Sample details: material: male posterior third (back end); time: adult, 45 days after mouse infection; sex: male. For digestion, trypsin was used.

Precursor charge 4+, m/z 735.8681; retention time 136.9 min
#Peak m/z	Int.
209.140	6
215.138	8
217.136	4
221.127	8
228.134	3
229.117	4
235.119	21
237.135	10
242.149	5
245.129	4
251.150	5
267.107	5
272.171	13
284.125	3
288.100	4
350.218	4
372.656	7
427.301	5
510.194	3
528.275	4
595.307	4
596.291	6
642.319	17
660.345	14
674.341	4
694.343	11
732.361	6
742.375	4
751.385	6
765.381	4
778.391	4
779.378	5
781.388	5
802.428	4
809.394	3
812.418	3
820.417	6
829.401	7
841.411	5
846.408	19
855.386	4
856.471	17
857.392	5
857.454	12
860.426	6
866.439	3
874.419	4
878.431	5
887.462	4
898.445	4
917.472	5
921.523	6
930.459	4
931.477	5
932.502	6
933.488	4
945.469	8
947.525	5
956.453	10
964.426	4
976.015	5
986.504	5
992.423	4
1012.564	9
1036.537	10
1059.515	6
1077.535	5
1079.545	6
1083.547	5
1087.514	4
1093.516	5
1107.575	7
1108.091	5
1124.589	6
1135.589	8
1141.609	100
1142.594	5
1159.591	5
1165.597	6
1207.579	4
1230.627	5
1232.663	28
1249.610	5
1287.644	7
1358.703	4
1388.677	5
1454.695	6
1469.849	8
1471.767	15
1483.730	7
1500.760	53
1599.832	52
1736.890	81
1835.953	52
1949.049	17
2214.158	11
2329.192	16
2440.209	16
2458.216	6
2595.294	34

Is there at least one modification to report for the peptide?
Yes, as follows: deamidation on N6.

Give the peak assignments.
{"internal VH-CO": 209.140, "a(2)": 221.127, "internal PH": 235.119, "internal VH": 237.135, "y(4)-NH3++": 245.129, "internal HL": 251.150, "internal HE": 267.107, "internal HLV": 350.218, "y(6)": 660.345, "y(12)++": 694.343, "b(23)+++": 841.411, "y(8)": 856.471, "y(15)-NH3++": 860.426, "a(9)": 964.426, "b(9)": 992.423, "y(9)": 1012.564, "y(20)++": 1107.575, "y(10)-NH3": 1124.589, "y(10)": 1141.609, "y(25)-NH3++": 1388.677, "y(13)-NH3": 1483.730, "y(13)": 1500.760, "y(14)": 1599.832, "y(15)": 1736.890, "y(16)": 1835.953, "y(17)": 1949.049, "y(20)": 2214.158, "y(21)": 2329.192, "y(22)-H2O": 2440.209, "y(22)": 2458.216, "y(23)": 2595.294}

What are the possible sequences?
FTPHEN[Deamidated]GAHLVHVLMDERPVPGSPFR
Posterior probability: 95%

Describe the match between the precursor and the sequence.
That is an error of -2.3 ppm, since the calculated m/z is 735.8698.

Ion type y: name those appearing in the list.
y6, y8, y9, y10, y12, y13, y14, y15, y16, y17, y20, y21, y22 and y23.

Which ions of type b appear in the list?
b9 and b23.